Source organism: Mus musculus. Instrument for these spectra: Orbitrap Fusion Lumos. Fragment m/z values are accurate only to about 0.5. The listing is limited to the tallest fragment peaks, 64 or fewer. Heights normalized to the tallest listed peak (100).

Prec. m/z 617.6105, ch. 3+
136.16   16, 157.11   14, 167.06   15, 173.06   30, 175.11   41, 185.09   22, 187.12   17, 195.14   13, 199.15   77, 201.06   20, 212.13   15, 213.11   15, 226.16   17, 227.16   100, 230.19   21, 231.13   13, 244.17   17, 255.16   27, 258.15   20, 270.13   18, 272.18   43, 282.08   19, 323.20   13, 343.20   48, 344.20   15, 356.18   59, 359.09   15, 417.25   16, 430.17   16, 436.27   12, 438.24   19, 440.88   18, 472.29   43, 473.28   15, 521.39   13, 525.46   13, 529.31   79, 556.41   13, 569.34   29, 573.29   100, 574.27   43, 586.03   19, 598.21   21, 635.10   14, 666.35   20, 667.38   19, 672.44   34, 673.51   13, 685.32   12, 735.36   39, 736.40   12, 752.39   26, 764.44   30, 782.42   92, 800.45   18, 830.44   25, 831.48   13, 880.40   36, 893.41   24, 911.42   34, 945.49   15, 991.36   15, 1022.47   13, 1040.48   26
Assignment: DGGEALVS[Phospho]PDGTVTEAPR
Estimated confidence: 0.99
Alternative assignments: none
Chemical formula: C73H120N21O33P; Calculated monoisotopic mass: 1849.8095 Da; Precursor error: +0.1 ppm; Taxon: Mus musculus; Measured neutral mass: 1849.810 Da; Order not fixed by the main ion series: D1-G2, L6-P9, G11-T12
Labelled peaks:
  175.11 y1
  272.18 y2
  343.20 y3
  472.29 y4
  573.29 y5
  672.44 y6
  830.44 y8
  945.49 y9
  173.06 b2
  230.19 b3
  359.09 b4
  430.17 b5
  157.11 y1-H2O
  255.16 y2-NH3
  574.27 y5 M+1
  673.51 y6 M+1
  831.48 y8 M+1